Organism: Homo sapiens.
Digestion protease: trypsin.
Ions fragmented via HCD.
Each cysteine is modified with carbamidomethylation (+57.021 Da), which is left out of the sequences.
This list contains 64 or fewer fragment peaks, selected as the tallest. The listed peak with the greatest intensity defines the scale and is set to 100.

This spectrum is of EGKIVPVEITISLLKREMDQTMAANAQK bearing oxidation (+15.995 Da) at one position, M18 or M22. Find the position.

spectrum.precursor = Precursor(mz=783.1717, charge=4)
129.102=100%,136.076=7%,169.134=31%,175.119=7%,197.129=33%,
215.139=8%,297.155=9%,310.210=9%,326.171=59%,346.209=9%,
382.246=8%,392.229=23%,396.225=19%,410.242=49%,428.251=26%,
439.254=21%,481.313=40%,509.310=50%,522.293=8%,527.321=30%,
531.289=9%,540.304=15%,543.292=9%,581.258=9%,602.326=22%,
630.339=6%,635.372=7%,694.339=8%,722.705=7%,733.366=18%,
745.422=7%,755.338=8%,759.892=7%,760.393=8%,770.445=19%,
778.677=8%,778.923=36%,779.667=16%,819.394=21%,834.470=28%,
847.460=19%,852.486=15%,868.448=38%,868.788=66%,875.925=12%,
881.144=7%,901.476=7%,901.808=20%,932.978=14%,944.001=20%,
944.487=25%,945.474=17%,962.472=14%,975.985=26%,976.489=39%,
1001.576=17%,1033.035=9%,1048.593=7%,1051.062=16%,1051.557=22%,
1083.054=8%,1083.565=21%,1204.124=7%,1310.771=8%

Site = M18; peptide = EGKIVPVEITISLLKREM[Oxidation]DQTMAANAQK. Compatible with y(7) at 733.366 and y(9) at 962.472: M18. Not compatible: M22.

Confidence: 98%
Assigned peaks: y(1)-H2O (129.102), y(23)^3 isotope (868.788), internal PVE (326.171), b(5)-H2O (509.310), b(4)-H2O (410.242), y(17)^2 isotope (976.489), y(23)^3 (868.448), precursor-NH3^4 (778.923), b(5) (527.321), b(8)-H2O (834.470), y(17)^2 (975.985), b(4) (428.251), y(19)-CH4SO^2 isotope (1051.557), y(6) (602.326), y(14)^2 (819.394), internal PVEI (439.254), y(24)^3 isotope (901.808), y(7) (733.366), y(19)-CH4SO^2 (1051.062), internal PVEIT (540.304), b(8) (852.486), y(9) (962.472), y(15)^2 (875.925), y(3) (346.209), y(5) (531.289), b(3)-H2O (297.155), internal IVP (310.210), y(19)^2 (1083.054), y(13)^2 (755.338), precursor-H2O^4 (778.677), b(10)-H2O (1048.593), y(24)^3 (901.476), y(21)^2 (1204.124)